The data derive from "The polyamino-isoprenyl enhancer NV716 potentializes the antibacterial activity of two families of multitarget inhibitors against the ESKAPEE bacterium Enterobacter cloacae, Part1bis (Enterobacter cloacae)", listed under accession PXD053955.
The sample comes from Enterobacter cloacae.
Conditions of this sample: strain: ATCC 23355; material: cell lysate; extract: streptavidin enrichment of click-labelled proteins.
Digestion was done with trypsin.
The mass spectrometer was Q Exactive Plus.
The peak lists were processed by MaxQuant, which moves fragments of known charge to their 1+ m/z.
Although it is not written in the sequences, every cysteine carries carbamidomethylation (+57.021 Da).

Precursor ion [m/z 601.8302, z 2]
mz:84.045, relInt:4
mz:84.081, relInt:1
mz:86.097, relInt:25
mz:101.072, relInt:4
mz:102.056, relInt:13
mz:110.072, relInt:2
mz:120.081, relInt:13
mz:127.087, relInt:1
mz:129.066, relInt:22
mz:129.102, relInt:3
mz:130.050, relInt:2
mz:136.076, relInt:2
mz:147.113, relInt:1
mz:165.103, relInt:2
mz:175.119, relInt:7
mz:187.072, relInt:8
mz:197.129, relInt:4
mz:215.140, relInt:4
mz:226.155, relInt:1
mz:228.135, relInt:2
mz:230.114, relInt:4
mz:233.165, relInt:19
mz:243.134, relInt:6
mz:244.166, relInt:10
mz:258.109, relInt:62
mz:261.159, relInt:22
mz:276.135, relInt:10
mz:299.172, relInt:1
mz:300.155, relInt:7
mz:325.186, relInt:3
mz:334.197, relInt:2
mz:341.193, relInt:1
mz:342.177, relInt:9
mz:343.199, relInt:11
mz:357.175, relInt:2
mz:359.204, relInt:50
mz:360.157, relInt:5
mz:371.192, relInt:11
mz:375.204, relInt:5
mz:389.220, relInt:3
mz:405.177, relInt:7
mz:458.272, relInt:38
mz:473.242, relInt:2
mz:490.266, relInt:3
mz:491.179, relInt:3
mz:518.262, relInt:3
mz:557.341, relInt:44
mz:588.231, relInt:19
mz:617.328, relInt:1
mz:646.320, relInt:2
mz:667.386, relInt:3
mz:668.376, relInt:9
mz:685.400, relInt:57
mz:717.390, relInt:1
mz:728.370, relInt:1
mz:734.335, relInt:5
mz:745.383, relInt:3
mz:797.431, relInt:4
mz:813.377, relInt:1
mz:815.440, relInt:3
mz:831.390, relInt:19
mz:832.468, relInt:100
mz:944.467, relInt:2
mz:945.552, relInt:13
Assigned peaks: 175.119 y1; 359.204 y3; 458.272 y4; 557.341 y5; 685.400 y6; 832.468 y7; 945.552 y8; 129.066 b2; 258.109 b3; 371.192 b4; 518.262 b5; 646.320 b6; 745.383 b7; 341.193 y3-18; 342.177 y3-17; 667.386 y6-18; 668.376 y6-17; 334.197 y6-18^2; 815.440 y7-17; 101.072 a2; 230.114 a3; 343.199 a4; 490.266 a5; 717.390 a7; 187.072 internal GE; 197.129 internal VP; 215.140 internal EI-28; 228.135 internal QV; 233.165 internal IF-28; 243.134 internal EI; 261.159 internal IF; 276.135 internal FQ; 300.155 internal GEI; 375.204 internal FQV; 389.220 internal IFQ; 84.045 imm E-18; 86.097 imm L/I; 102.056 imm E; 120.081 imm F
Match: AGEIFQVVPSR (near certain)
PTMs: none
Monoisotopic mass: 1201.6455 Da
Precursor mass error: +0.3 ppm
Bond coverage: 8 of 10
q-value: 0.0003
Neutral mass: 1201.646 Da
Residues the ladder does not order: A1-G2, P9-S10